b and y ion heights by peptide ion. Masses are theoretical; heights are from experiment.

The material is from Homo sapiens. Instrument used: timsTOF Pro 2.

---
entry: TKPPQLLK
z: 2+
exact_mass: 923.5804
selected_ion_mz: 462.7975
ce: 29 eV
mass_to_charge: [695.445, 598.392, 501.340, 373.281, 665.398, 327.203]
rel_int: [999, 304, 169, 149, 93, 27]
ion: ["y6", "y5", "y4", "y3", "b6", "b3"]

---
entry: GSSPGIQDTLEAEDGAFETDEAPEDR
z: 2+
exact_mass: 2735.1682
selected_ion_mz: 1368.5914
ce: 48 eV
mass_to_charge: [516.241, 499.251, 1061.438, 742.337, 627.310, 716.321, 587.278, 1085.511, 1208.507, 1451.592, 843.384, 419.188, 956.468, 1651.672, 1336.565]
rel_int: [999, 960, 940, 783, 764, 627, 568, 529, 490, 470, 450, 411, 235, 235, 196]
ion: ["y4", "b6", "y9", "b8", "b7", "y6", "y5", "b11", "y10", "y13", "b9", "y3", "b10", "y15", "y12"]

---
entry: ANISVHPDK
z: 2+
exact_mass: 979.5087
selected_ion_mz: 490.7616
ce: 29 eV
mass_to_charge: [682.352, 496.251, 359.193, 795.436, 909.479, 262.140, 386.203, 622.331, 299.171, 595.320, 834.410]
rel_int: [999, 779, 774, 730, 245, 196, 196, 166, 142, 108, 98]
ion: ["y6", "y4", "y3", "y7", "y8", "y2", "b4", "b6", "b3", "y5", "b8"]

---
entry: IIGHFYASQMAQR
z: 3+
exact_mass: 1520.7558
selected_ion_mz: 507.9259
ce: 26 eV
mass_to_charge: [505.255, 568.324, 374.215, 720.346, 633.314, 1017.515, 619.790, 421.256, 648.301, 401.716, 731.388, 284.666, 802.425, 889.457, 704.843, 509.261, 303.178, 791.383, 360.677, 1101.515, 954.446]
rel_int: [999, 400, 377, 327, 300, 288, 277, 265, 265, 242, 242, 200, 181, 181, 177, 169, 115, 111, 92, 46, 42]
ion: ["y4", "b5", "y3", "y6", "y5", "b9", "y10²⁺", "b4", "y11²⁺", "b7²⁺", "b6", "b5²⁺", "b7", "b8", "y12²⁺", "b9²⁺", "y2", "y7", "y6²⁺", "y9", "y8"]

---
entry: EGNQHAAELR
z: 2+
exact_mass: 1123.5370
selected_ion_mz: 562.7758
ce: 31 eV
mass_to_charge: [696.379, 559.320, 429.173, 488.283, 288.203, 995.502, 708.306, 837.349, 637.269, 824.437]
rel_int: [999, 966, 949, 899, 733, 583, 549, 416, 183, 183]
ion: ["y6", "y5", "b4", "y4", "y2", "y9", "b7", "b8", "b6", "y7"]